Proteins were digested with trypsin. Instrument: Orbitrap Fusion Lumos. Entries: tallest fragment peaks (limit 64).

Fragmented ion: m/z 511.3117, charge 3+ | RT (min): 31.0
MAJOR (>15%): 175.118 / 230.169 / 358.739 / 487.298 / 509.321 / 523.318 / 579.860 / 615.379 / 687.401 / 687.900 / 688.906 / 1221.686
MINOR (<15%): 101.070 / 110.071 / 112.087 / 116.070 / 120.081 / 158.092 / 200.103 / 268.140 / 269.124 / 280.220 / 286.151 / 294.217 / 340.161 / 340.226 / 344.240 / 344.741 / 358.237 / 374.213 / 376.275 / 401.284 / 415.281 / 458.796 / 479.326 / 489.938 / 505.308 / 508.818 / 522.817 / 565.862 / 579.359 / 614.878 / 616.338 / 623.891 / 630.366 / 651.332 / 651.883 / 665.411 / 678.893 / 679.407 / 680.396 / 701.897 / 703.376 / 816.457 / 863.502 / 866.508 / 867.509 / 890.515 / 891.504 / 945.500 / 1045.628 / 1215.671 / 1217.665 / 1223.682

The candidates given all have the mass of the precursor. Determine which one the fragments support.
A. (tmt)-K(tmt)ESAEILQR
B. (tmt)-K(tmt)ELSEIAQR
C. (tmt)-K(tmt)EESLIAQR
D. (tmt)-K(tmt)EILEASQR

B. Matched fragment ions of the b and y series: 7 for A, 16 for B, 12 for C and 9 for D.

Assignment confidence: 99%
Marked peaks:
- 101.070: imm Q
- 112.087: imm R-NH3
- 158.092: y1-NH3
- 175.118: y1
- 200.103: int(AQ)
- 230.169: whole tag
- 286.151: y2-NH3
- 294.217: b1²⁺
- 358.739: b2²⁺
- 374.213: y3
- 415.281: b3²⁺
- 458.796: b4²⁺
- 487.298: y4
- 505.308: precursor-H2O³⁺
- 523.318: b5²⁺
- 579.860: b6²⁺
- 615.379: b7²⁺
- 616.338: y5
- 679.407: b8²⁺
- 703.376: y6
- 816.457: y7
- 945.500: y8
- 1045.628: b5